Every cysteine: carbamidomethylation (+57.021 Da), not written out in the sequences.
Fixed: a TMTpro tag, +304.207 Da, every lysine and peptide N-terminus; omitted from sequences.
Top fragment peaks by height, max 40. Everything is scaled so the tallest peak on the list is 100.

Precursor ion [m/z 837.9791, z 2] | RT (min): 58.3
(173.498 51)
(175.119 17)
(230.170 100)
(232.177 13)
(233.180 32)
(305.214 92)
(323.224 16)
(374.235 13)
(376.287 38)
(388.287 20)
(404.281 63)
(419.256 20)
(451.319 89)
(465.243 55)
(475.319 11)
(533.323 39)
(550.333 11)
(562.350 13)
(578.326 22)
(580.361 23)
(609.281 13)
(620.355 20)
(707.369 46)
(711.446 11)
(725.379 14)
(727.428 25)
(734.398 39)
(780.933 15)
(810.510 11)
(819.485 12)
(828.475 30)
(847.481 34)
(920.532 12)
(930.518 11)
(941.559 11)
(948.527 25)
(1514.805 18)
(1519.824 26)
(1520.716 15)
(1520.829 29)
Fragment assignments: y1 +K (451.32), y2 +E (580.36), y3 +F (727.43), y4 +T (828.48), y5 +L (941.56), b1 +V (404.28), b2 +E (533.32), b3 +S (620.36), b4 +N (734.40), b5 +L (847.48), b6 +T (948.53), y2-H2O (562.35), b6-H2O (930.52), a1 (376.29), a5 (819.49), a6 (920.53), intact tag (305.21)
Candidates:
1. VESNLTFEK 0.99
Modified residues: only the fixed ones
Formula: C63[13C]14H125N13[15N]4O23
Calculated monoisotopic mass: 1673.9485 Da
Error: -2.9 ppm
Share of listed intensity explained: 50%
Cleavages seen: 8 of 8
Species: Rattus norvegicus
Observed mass: 1673.944 Da

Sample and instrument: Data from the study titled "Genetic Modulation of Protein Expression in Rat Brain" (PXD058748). The sample was prepared from Rattus norvegicus. Experimental condition: material: whole brain. Enzyme used for proteolysis: trypsin. Note that the data were acquired on Orbitrap Fusion with HCD fragmentation.